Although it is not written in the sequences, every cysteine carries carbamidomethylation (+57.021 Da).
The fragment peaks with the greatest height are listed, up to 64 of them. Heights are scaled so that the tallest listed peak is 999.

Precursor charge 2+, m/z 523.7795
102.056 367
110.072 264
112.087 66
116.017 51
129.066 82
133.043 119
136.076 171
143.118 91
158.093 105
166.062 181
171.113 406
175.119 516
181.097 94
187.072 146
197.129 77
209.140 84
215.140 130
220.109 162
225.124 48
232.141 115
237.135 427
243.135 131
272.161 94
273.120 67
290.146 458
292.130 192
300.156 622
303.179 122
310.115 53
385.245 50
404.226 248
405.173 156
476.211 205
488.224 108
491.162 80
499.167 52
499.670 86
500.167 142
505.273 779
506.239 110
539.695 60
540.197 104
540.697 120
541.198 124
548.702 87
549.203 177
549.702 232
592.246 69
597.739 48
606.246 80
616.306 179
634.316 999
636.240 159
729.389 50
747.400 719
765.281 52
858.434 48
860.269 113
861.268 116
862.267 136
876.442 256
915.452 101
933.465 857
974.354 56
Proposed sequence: LGELQ[Deamidated]TTAGR (high, 99%)
Formula: C43H75N13O17 | Calculated mass: 1045.5404 Da | Precursor mass error: +3.9 ppm | Matched intensity: 59% | Cleavages seen: 9 of 9 | Precursor neutral mass: 1045.544 Da
Assigned peaks:
175.119 y1
232.141 y2
303.179 y3
404.226 y4
505.273 y5
634.316 y6
747.400 y7
876.442 y8
933.465 y9
171.113 b2
300.156 b3
158.093 y1-NH3
616.306 y6-H2O
729.389 y7-H2O
858.434 y8-H2O
915.452 y9-H2O
143.118 a2
272.161 a3
129.066 internal AG
187.072 internal GE
215.140 internal EL-CO
225.124 internal EL-H2O
243.135 internal EL
102.056 imm. E
112.087 imm. R-NH3

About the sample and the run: Organism of origin: Homo sapiens. Conditions of this sample: material: stimulated saliva; extract: LysC and trypsin digest; method: nano-LC C18 reversed phase, Q Exactive HF, top12 DDA HCD. The proteins were cleaved with trypsin. The spectra were recorded with HCD fragmentation.